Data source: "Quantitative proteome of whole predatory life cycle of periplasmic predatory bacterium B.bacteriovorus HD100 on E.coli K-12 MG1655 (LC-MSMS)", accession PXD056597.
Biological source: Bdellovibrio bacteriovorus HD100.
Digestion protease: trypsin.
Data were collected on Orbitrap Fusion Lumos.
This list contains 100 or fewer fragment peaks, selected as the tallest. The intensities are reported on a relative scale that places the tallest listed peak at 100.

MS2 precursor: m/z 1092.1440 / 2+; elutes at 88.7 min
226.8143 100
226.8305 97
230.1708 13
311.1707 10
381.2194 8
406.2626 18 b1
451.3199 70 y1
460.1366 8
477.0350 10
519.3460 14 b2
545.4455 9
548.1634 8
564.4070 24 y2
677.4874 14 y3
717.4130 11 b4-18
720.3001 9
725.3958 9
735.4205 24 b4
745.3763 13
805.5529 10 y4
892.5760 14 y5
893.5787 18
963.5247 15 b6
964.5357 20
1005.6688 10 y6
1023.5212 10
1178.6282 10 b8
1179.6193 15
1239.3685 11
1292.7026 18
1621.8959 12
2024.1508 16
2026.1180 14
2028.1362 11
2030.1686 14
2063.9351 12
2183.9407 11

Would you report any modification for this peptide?
Yes, as follows: a TMTpro tag on the N-terminus and a TMTpro tag on K14.

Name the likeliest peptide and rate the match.
1) [+304.2071]-TISEIDSQISQLIK[+304.2071] | firm

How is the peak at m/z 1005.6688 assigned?
Assignment for m/z 1005.6688: y6, i.e. the last 6 residues (ISQLIK), charge 1+.

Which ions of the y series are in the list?
y1, y2, y3, y4, y5 and y6.